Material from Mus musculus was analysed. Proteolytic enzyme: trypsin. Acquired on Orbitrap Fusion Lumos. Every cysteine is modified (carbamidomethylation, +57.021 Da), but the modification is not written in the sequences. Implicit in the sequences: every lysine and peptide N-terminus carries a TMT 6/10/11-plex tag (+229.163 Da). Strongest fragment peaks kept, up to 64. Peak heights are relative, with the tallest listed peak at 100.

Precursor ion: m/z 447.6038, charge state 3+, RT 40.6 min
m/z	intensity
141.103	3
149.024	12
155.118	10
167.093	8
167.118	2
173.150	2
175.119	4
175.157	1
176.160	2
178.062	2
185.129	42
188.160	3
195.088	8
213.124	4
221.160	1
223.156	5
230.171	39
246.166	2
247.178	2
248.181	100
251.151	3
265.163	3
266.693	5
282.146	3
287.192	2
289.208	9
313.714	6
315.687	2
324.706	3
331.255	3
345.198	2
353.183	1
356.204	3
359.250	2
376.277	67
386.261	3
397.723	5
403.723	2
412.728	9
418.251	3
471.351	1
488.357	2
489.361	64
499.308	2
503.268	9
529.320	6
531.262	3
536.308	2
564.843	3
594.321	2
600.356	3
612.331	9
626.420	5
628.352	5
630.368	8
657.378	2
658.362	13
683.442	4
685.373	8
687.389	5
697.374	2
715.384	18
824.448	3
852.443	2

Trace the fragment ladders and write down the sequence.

The neutral mass calculated from the precursor m/z 447.6038 and charge 3+ is 1339.790 Da.

The y series goes from the C-terminus, and its starting value is water plus a proton (19.018):
y1 376.277: +357.259 = K(+229.16)
y2 489.361: +113.084 = L/I
y3 626.420: +137.059 = H
y4 683.442: +57.022 = G
Gap between the last y ion and the whole peptide (MH+): 657.35 = a gap that this step does not resolve

Start at 1.007 (a proton) and follow the b series from the N-terminus:
b? 529.320: +528.313 = possibly L/I + W, after taking off the terminal +229.16
b? 658.362: +129.042 = E
b? 715.384: +57.022 = G
b? 852.443: +137.059 = H
MH+ - H2O - last b ion: 470.34 = possibly K(+229.16) + L/I

Combined: <528.313>EGHLK. These steps give only the mass of each gap. L is written for L/I.

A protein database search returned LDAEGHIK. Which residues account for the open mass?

528.313 Da is [TMT6plex]-LDA, whose residues add up to 528.311.
The peptide's calculated mass is 1339.787 Da.

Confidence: very high, 98%
Ion assignments: 376.28 = y1, 489.36 = y2, 230.17 = tag ion, 715.38 = b5, 658.36 = b4, 630.37 = a4, 313.71 = y3++, 529.32 = b3, 626.42 = y3, 687.39 = a5, 683.44 = y4, 824.45 = a6, 852.44 = b6, 359.25 = y1-NH3, 697.37 = b5-H2O, 471.35 = y2-H2O